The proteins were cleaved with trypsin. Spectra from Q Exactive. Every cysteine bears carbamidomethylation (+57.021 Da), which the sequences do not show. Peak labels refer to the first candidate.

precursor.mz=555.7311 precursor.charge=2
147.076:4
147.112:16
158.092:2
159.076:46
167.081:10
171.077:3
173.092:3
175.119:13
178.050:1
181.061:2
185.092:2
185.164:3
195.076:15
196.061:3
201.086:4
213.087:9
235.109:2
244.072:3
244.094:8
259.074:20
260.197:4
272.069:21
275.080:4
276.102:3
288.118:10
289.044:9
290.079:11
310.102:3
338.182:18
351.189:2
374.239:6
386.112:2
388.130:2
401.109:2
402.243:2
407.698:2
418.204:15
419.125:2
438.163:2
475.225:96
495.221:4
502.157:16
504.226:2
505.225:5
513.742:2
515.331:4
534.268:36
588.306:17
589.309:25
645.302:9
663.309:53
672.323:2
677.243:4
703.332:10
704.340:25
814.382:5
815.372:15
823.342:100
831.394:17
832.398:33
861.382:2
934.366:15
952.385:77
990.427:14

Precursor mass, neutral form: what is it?
The calculation (m/z − 1.00728) × 2 returns 1109.448 Da.

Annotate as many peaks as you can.
y1 147.11 | y2 260.20 | y3 374.24 | y4 534.27 | y5 663.31 | y6 823.34 | y7 952.39 | b2 159.08 | b3 288.12 | y5-18 645.30 | y7-18 934.37 | AE-28 internal 173.09 | AE internal 201.09 | EC-18 internal 272.07 | CN internal 275.08 | EC internal 290.08 | ECE-18 internal 401.11 | ECE internal 419.13

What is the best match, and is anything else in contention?
SAECECNIK - almost certain, 99%